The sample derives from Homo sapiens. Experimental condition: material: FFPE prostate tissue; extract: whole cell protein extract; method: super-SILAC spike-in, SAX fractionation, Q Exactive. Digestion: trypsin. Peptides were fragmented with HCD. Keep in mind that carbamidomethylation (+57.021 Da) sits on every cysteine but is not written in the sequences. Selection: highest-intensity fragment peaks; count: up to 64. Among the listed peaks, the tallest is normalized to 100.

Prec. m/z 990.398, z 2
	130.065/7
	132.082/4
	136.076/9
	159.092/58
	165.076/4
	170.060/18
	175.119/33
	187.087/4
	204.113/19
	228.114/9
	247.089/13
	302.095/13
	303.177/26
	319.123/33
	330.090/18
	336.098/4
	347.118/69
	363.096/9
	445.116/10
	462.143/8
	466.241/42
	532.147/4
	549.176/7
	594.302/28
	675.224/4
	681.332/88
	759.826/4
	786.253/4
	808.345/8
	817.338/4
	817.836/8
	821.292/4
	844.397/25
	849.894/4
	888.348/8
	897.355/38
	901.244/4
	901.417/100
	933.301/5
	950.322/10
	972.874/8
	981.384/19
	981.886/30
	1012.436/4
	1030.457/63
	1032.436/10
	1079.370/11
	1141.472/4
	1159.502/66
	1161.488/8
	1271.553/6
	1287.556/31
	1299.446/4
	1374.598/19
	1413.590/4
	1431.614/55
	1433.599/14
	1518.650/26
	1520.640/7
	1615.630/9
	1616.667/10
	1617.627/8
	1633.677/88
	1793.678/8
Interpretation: WCN(+0.98)SGSQEEGYSQYQR
Probability correct: 99%
Close rivals: none close
Modifications: deamidation on N3
Elemental formula: C82H114N24O32S
Calculated monoisotopic mass: 1978.7752 Da
Matched intensity: 83%
Measured neutral mass: 1978.781 Da
Order not shown by the fragments: none
Explained peaks:
imm Y 136.076
imm W 159.092
y1 175.119
y2 303.177
a2 319.123
b2 347.118
int. CN(+0.98)S 363.096
b3-NH3 445.116
b3 462.143
y3 466.241
b4-NH3 532.147
b4 549.176
y4 594.302
b6-H2O 675.224
y5 681.332
y13²⁺ 759.826
y14-H2O²⁺ 808.345
y14²⁺ 817.338
b7 821.292
y6 844.397
y15-H2O²⁺ 888.348
y15²⁺ 897.355
y7 901.417
b8-NH3 933.301
b8 950.322
parent-H2O²⁺ 981.384
parent-NH3²⁺ 981.886
y8-H2O 1012.436
y8 1030.457
b9 1079.370
y9 1159.502
y10 1287.556
b11 1299.446
y11 1374.598
y12-H2O 1413.590
y12 1431.614
y13 1518.650
y14-NH3 1616.667
y14 1633.677